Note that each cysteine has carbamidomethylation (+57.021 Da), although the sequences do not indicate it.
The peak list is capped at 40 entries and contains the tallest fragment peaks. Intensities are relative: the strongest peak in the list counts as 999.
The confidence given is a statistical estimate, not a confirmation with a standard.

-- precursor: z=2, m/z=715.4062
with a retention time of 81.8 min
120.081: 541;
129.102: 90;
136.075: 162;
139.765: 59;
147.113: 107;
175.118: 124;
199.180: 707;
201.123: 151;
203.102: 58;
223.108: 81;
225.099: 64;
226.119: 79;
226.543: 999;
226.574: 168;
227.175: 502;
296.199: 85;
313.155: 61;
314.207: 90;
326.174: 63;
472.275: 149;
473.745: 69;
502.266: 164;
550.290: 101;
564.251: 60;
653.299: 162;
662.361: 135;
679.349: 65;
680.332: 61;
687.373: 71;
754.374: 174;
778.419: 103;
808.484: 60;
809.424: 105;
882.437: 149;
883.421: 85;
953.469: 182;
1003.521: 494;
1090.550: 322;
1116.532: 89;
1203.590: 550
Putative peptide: LLLSPQVEEVFR
How sure: 99%
Modifications: none | Chemical formula: C66H108N16O19 | Precursor error: +0.1 ppm | Matched intensity: 44% | Bonds covered: 7 of 11 | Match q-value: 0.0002 | Observed mass: 1428.798 Da
Labelled peaks:
199.18 → a2
120.08 → immonium F
227.18 → b2
1003.52 → y8
1090.55 → y9
502.27 → y8²⁺
201.12 → int LS
175.12 → y1
778.42 → y6
550.29 → y4
226.12 → int PQ
679.35 → y5
Looks chimeric with: IISYAQGFMLMR/2 at m/z 715.37, with b3 314.21, y6 754.37, y7 882.44, y8 953.47, y9 1116.53

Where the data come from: Organism of origin: Fomitopsis pinicola. Cleavage enzyme: trypsin. Tandem mass spectra were obtained on Orbitrap Exploris 480.